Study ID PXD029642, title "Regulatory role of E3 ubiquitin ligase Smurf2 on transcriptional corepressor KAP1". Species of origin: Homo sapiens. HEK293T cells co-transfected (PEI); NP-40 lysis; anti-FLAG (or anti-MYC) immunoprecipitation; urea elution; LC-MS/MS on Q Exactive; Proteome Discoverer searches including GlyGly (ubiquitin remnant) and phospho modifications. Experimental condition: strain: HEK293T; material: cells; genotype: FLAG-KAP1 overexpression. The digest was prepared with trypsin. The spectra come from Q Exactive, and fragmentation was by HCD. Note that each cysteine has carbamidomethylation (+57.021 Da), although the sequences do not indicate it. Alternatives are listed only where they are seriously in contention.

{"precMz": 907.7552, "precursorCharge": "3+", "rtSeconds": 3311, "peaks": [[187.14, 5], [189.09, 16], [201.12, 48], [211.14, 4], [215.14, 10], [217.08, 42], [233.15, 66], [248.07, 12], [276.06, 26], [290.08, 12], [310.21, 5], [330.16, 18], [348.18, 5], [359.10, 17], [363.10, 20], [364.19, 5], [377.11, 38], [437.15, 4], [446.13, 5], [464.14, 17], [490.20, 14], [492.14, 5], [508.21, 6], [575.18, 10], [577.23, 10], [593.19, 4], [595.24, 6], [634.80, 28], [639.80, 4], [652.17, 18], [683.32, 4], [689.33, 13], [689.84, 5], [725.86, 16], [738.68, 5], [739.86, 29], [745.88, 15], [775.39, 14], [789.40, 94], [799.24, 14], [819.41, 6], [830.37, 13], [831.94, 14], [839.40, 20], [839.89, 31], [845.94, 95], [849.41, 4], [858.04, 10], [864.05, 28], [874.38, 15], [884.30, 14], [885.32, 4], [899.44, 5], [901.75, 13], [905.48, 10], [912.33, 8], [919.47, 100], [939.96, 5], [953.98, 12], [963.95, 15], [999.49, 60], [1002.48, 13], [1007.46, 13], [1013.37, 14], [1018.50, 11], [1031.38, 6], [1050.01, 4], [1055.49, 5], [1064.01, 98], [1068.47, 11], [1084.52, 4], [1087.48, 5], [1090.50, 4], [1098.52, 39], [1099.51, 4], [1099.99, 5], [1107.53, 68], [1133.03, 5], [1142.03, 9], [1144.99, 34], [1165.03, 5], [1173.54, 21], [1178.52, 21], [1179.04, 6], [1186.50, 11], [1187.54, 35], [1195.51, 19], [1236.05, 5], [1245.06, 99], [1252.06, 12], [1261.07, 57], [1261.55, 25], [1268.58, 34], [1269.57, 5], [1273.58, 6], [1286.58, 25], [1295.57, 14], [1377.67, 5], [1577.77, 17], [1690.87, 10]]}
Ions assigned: 233.15 y2 +TL, 348.18 y3 +D, 508.21 y4 +C, 595.24 y5 +S, 884.30 y7 +CE, 1031.38 y8 +F, 1261.07 y20++, 201.12 b2 +TV, 364.19 b3 +Y, 874.38 b7, 1002.48 b8 +K, 1268.58 b10 +HE, 634.80 b10++, 683.32 b11++ +P, 739.86 b12++ +L, 1577.77 b13 +V, 789.40 b13++, 1690.87 b14 +L, 845.94 b14++, 919.47 b15++ +F, 999.49 b16++ +C, 1064.01 b17++ +E, 1107.53 b18++ +S, 1187.54 b19++ +C, 1245.06 b20++ +D, 1295.57 b21++ +T, 215.14 y2-H2O, 330.16 y3-H2O, 490.20 y4-H2O, 577.23 y5-H2O, 1013.37 y8-H2O, 1252.06 y20-H2O++, 1055.49 b17-NH3++, 1098.52 b18-H2O++, 1178.52 b19-H2O++, 1236.05 b20-H2O++, 1286.58 b21-H2O++, 901.75 precursor-H2O+++, 189.09 int ES-CO, 211.14 int PL, 217.08 int ES, 248.07 int SC, 276.06 int CD, 290.08 int CE, 310.21 int PLV, 359.10 int CES-H2O, 363.10 int SCD, 377.11 int CES, 437.15 int FCE, 464.14 int SCDT, 492.14 int ESCD
Assignment: TVYCNVHKHEPLVLFCESCDTL - 0.99
Modified residues: only the fixed ones
Chemical formula: C118H181N31O37S3
Backbone bonds with an ion: 16 of 21
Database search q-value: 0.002
Organism: Homo sapiens
Peptide ends: one end was not made by the enzyme